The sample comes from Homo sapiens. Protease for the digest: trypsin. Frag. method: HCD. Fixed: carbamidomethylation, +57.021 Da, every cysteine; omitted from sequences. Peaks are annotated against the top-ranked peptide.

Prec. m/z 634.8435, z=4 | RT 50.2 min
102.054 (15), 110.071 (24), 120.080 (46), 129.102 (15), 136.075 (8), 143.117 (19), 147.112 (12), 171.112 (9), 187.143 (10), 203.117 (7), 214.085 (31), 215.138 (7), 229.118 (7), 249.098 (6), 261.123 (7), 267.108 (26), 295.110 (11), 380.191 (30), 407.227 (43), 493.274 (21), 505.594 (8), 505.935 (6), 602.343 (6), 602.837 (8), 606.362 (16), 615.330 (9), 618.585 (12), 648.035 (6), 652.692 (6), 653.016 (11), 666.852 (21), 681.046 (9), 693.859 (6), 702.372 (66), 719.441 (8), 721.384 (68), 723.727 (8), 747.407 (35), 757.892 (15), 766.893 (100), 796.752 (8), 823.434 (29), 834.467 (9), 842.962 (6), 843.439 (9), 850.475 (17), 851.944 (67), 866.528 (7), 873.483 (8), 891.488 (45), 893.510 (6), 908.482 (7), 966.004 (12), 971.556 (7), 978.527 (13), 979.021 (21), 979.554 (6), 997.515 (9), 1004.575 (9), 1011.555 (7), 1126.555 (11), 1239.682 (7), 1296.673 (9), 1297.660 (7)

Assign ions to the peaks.
102.054: a1+, 110.071: Imm-H, 129.102: y1-H2O+, 136.075: Imm-Y, 143.117: internal LG-CO, 147.112: y1+, 171.112: internal LG, 229.118: internal LD, 249.098: b2-H2O+, 261.123: internal PY, 267.108: b2+, 380.191: b3+, 407.227: y3+, 493.274: b4+, 606.362: b5+, 666.852: y10++, 693.859: y11-NH3++, 702.372: y11++, 721.384: b6+, 757.892: y12-H2O++, 766.893: y12++, 823.434: y13++, 834.467: b7+, 843.439: y14-NH3++, 851.944: y14++, 873.483: b8-H2O+, 891.488: b8+, 908.482: y15++, 966.004: y16++, 1004.575: b9+

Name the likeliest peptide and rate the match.
EHLLLDLGLEAEYRIQVHPYK
Probability correct: 99%